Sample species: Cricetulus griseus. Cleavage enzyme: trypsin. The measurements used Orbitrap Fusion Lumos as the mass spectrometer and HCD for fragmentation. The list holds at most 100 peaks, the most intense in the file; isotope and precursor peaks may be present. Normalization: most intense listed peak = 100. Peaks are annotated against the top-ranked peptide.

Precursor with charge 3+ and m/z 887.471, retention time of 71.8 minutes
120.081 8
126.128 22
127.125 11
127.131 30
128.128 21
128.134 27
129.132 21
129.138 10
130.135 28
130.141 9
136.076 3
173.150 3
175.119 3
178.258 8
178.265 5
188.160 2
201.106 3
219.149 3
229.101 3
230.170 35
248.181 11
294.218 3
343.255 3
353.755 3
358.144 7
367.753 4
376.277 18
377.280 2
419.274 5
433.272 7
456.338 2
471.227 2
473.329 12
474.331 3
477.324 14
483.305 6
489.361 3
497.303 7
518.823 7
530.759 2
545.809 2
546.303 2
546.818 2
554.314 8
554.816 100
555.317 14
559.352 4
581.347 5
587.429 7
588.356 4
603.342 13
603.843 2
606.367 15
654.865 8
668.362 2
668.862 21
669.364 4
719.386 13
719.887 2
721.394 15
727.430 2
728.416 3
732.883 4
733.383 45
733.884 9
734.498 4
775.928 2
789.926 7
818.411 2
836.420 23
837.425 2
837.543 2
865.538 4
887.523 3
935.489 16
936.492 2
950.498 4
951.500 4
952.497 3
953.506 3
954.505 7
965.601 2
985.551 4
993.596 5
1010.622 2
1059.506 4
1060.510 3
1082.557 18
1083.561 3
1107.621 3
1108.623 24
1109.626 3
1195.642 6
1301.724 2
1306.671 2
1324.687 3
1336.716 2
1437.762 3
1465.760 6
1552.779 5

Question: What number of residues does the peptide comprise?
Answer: A total of 16 residues.

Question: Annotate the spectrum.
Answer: [(376.28, "y1 +K(tmt)"), (477.32, "y2 +T"), (606.37, "y3 +E"), (721.39, "y4 +D"), (836.42, "y5 +D"), (935.49, "y6 +V"), (1082.56, "y7 +F"), (1195.64, "y8 +I"), (1324.69, "y9 +E"), (1552.78, "y11 +PM"), (587.43, "b1 +(tmt)-K(tmt)"), (294.22, "b1^2"), (734.50, "b2 +F"), (367.75, "b2^2"), (865.54, "b3 +M"), (433.27, "b3^2"), (993.60, "b4 +Q"), (497.30, "b4^2"), (1108.62, "b5 +D"), (554.82, "b5^2"), (603.34, "b6^2 +P"), (1336.72, "b7 +M"), (668.86, "b7^2"), (1465.76, "b8 +E"), (733.38, "b8^2"), (789.93, "b9^2 +I"), (588.36, "y3-H2O"), (818.41, "y5-H2O"), (1306.67, "y9-H2O"), (545.81, "b5-H2O^2"), (546.30, "b5-NH3^2"), (837.54, "a3"), (965.60, "a4"), (1437.76, "a8"), (201.11, "int(PM-CO)"), (229.10, "int(PM)"), (358.14, "int(PME)"), (471.23, "int(PMEI)"), (120.08, "imm F"), (230.17, "cleaved tag"), (126.13, "reporter"), (127.13, "reporter"), (127.13, "reporter"), (128.13, "reporter"), (128.13, "reporter"), (129.13, "reporter"), (129.14, "reporter"), (130.14, "reporter"), (130.14, "reporter"), (377.28, "y1 iso1"), (555.32, "b5^2 iso1"), (603.84, "b6^2 iso1"), (669.36, "b7^2 iso1"), (733.88, "b8^2 iso1"), (837.43, "y5 iso1"), (936.49, "y6 iso1"), (1083.56, "y7 iso1"), (1109.63, "b5 iso1")]

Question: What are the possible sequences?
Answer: (tmt)-K(tmt)FMQDPMEIFVDDETK(tmt), firm, 99%

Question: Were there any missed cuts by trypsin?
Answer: Count: 1. Location: after K1.

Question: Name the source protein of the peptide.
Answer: RNA helicase (Ddx39b, A0A9J7EX36), residues 241 to 256 (other genes whose proteins hold it: 2).

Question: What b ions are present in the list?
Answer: b1, b2, b3, b4, b5, b6, b7, b8 and b9.